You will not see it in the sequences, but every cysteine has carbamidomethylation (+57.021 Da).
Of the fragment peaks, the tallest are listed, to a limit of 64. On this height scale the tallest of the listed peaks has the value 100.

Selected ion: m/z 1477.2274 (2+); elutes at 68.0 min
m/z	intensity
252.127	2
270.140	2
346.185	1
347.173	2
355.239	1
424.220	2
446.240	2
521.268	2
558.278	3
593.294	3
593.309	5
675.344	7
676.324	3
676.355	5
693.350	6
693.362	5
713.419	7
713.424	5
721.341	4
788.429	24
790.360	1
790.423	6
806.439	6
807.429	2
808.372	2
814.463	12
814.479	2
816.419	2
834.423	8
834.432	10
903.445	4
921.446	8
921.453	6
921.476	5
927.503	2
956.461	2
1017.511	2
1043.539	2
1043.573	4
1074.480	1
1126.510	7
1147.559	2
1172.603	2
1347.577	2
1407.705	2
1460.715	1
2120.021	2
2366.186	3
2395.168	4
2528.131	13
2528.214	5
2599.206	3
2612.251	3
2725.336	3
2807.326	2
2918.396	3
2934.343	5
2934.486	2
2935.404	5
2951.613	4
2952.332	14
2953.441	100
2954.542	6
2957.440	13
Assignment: DILTDYLSPEFIQDMQ[Deamidated]TQTPEQIVK [80%]; alternatively DILTDYLSPEFIQ[Deamidated]DMQTQTPEQIVK [15%]
Same sequence; the site is what is uncertain.
From protein: MACPF domain-containing protein (D1632_02700, A0A3M7LDU7) | Protein positions: 169-193 | Organism: Chryseobacterium nematophagum | Precursor neutral mass: 2952.440 Da
Interpreted peaks for the leading candidate:
* 713.419 = y6
* 814.463 = y7
* 1043.573 = y9
* 1172.603 = y10
* 2120.021 = y18
* 2612.251 = y22
* 2725.336 = y23
* 558.278 = b5
* 721.341 = b6
* 834.423 = b7
* 921.453 = b8
* 1147.559 = b10
* 1407.705 = b12
* 2807.326 = b24
* 816.419 = b7-18
* 903.445 = b8-18
* 693.350 = a6
* 2953.441 = parent

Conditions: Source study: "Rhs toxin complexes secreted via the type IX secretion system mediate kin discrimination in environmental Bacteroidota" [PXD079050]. Source organism: Chryseobacterium nematophagum. Sample conditions: material: culture supernatant (secreted proteins); genotype: wild type; time: overnight culture; extract: TCA precipitation. The digest was prepared with trypsin. Mass spectrometer used: timsTOF HT.